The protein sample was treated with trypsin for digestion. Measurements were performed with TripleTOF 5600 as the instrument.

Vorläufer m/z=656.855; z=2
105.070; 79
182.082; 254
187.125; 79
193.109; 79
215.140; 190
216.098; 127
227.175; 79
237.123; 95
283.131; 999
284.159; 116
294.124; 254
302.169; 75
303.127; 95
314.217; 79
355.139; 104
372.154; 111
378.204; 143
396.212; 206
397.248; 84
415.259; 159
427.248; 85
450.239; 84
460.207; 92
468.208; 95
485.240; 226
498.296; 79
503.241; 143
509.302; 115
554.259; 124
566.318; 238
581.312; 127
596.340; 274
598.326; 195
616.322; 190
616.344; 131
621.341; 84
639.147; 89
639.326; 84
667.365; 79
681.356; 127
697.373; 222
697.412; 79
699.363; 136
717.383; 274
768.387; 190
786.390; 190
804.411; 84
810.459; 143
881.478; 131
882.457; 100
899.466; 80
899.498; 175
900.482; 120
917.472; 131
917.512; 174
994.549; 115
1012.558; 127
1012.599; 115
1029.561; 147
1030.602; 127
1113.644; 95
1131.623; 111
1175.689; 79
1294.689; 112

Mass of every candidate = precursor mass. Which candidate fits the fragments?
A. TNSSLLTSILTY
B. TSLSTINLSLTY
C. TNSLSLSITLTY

A, that is, TNSSLLTSILTY. Ion types: b and y; matched: 15 for A, 8 for B and 11 for C.

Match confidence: very high
Peak assignments: [(182.082, "y1"), (283.131, "y2"), (396.212, "y3"), (509.302, "y4"), (596.340, "y5"), (697.373, "y6"), (810.459, "y7"), (216.098, "b2"), (303.127, "b3"), (503.241, "b5"), (616.322, "b6"), (717.383, "b7"), (804.411, "b8"), (917.512, "b9"), (1131.623, "b11"), (378.204, "y3-H2O"), (372.154, "b4-H2O"), (485.240, "b5-H2O"), (598.326, "b6-H2O"), (699.363, "b7-H2O"), (786.390, "b8-H2O"), (899.498, "b9-H2O"), (900.482, "b9-NH3"), (1012.558, "b10-H2O"), (215.140, "internal-LT"), (227.175, "internal-LL"), (284.159, "internal-LTS-H2O"), (302.169, "internal-LTS")]